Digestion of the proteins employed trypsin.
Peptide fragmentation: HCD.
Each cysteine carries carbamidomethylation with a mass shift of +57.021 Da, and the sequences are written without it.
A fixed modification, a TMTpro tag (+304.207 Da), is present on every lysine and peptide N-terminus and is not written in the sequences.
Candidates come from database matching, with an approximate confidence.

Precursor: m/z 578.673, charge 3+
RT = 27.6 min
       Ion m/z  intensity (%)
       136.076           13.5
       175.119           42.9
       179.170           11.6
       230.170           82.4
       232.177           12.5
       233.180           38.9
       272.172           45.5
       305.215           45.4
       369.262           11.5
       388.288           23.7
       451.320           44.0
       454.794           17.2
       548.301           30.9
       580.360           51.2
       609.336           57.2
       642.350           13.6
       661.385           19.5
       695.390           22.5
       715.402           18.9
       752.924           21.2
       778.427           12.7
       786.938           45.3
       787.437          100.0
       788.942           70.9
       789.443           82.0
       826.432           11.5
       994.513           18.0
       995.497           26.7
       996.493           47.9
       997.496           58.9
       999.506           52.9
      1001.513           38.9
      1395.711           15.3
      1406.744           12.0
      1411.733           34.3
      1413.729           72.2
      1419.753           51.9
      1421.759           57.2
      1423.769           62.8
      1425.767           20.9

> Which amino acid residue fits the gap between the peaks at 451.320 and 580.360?
Delta = 129.040; match: glutamate (E) (residue mass 129.043).

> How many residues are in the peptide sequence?
7 residues in total.

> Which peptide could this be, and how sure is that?
KGNMDEK (prob. 99%)

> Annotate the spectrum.
y1 451.320
y2 580.360
y3 695.390
y4 826.432
y6 997.496
b1(2+) 369.262
b3(2+) 454.794
b6(2+) 642.350
intact tag 305.215

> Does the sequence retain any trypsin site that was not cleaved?
After K1; 1 in total.

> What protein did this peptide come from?
Zinc finger protein 638 (ZNF638, Q14966, Homo sapiens), residues 1304 to 1310.

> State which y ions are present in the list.
y1, y2, y3, y4 and y6.